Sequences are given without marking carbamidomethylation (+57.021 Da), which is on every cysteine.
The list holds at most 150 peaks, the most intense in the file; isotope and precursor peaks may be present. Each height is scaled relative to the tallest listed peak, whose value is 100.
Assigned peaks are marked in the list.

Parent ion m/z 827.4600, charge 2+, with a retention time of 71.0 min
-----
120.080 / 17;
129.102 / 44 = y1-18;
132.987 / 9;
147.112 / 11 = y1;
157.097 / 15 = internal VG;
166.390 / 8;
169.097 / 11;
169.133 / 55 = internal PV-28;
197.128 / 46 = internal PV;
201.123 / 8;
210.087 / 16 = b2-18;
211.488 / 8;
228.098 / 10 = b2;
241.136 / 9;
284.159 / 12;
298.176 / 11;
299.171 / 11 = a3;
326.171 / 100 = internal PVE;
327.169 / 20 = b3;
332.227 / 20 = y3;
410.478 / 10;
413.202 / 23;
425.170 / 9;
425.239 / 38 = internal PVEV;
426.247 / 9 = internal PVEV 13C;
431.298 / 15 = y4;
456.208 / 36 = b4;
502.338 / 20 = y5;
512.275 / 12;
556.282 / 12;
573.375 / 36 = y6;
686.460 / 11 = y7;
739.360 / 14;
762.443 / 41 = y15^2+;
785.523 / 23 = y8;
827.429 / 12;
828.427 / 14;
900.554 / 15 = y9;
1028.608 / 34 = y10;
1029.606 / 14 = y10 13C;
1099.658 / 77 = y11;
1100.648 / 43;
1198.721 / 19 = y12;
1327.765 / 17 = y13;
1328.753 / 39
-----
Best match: [+43.0058]-SPVEVAQDVLAAVGKK 0.99
Formula: C72H124N20O24
Error: -2.6 ppm
Taxon: Homo sapiens

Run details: Species sampled: Homo sapiens. The sample: material: lung tissue; clinical group: lung squamous cell carcinoma tumor; method: label-free LC-MS/MS, Q Exactive, basic reversed-phase fractionation; fraction: bRPLC fraction 02. Protease used: trypsin. The data were collected using HCD fragmentation.